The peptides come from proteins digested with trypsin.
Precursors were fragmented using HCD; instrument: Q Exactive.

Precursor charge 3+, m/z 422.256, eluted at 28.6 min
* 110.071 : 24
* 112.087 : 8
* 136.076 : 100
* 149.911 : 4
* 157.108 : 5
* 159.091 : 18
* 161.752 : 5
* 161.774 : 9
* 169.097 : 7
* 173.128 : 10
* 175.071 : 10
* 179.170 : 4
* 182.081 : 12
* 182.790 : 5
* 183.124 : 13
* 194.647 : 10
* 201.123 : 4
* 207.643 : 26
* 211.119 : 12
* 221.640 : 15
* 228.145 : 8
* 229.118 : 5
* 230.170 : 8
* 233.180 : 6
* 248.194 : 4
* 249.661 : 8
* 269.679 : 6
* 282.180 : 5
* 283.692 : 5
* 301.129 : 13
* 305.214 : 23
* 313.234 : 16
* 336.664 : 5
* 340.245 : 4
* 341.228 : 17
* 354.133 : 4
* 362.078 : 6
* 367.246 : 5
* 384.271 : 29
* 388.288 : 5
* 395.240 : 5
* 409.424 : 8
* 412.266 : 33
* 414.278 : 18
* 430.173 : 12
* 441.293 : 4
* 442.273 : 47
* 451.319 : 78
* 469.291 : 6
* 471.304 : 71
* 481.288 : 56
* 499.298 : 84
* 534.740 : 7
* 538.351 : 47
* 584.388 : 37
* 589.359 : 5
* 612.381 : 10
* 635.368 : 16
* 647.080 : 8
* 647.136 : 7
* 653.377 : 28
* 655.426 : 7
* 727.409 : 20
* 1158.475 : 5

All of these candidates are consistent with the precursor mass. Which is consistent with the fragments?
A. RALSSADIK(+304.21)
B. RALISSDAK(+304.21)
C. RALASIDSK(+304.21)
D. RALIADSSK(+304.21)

RALASIDSK(+304.21), listed as C. b and y ion matches: 3 for A, 3 for B, 10 for C and 6 for D.

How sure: secure, 99%
Annotation:
b5+	499.30
y1+	451.32
a5+	471.30
b5-H2O+	481.29
y2+	538.35
a6+	584.39
b4+	412.27
a4+	384.27
y3+	653.38
intact tag	305.21
b7+	727.41
b3+	341.23
y3-H2O+	635.37
a3+	313.23
b2-NH3+	211.12
b6+	612.38
immonium R-NH3	112.09
b2+	228.15
y2++	269.68
b4-NH3+	395.24